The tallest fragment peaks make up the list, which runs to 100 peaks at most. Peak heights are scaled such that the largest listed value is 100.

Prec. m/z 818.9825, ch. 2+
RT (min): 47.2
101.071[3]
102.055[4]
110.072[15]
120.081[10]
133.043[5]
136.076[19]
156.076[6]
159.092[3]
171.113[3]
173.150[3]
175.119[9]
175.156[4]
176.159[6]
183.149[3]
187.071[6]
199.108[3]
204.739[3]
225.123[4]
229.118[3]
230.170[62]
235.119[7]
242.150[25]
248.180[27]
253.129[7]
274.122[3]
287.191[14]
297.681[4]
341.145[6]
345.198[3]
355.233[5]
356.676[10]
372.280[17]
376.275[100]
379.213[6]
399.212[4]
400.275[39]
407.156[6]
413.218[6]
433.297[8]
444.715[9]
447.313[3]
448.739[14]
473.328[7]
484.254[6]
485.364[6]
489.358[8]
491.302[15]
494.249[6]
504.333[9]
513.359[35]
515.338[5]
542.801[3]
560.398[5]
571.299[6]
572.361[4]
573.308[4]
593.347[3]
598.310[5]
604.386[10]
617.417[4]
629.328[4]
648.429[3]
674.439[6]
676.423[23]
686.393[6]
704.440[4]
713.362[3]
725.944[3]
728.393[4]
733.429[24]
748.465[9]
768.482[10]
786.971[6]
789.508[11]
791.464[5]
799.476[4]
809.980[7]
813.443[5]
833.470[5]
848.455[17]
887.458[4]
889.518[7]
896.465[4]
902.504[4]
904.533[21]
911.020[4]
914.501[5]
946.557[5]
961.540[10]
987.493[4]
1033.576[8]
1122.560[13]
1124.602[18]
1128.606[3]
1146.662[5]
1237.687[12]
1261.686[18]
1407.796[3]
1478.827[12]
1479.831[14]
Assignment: (tmt)-GIIYIDEIDK(tmt) [99%]
Modified residues: a TMT 6/10/11-plex tag on the N-terminus and a TMT 6/10/11-plex tag on K10 | Calculated mass: 1635.9489 Da | Backbone bonds with an ion: 9 of 9 | Protein match: ATP-dependent Clp protease ATP-binding subunit ClpX (clpX, A0A6P1ZF81) | Protein positions: 177-186 | Taxon: Oceanidesulfovibrio marinus | Measured neutral mass: 1635.950 Da
Peak assignments:
- 376.28: y1
- 491.30: y2
- 604.39: y3
- 733.43: y4
- 848.46: y5
- 961.54: y6
- 1124.60: y7
- 1237.69: y8
- 287.19: b1
- 400.28: b2
- 513.36: b3
- 676.42: b4
- 789.51: b5
- 904.53: b6
- 1033.58: b7
- 1146.66: b8
- 1261.69: b9
- 372.28: a2
- 485.36: a3
- 648.43: a4
- 809.98: parent-H2O++
- 229.12: internal ID
- 102.06: imm. E
- 136.08: imm. Y
- 230.17: tag ion

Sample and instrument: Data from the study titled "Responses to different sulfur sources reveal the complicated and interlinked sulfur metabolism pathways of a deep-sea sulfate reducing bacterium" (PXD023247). Source organism: Oceanidesulfovibrio marinus. Experimental condition: run type: fraction series; strain: CS1; material: cells. Digestion was done with trypsin. Setup: Q Exactive Plus, HCD.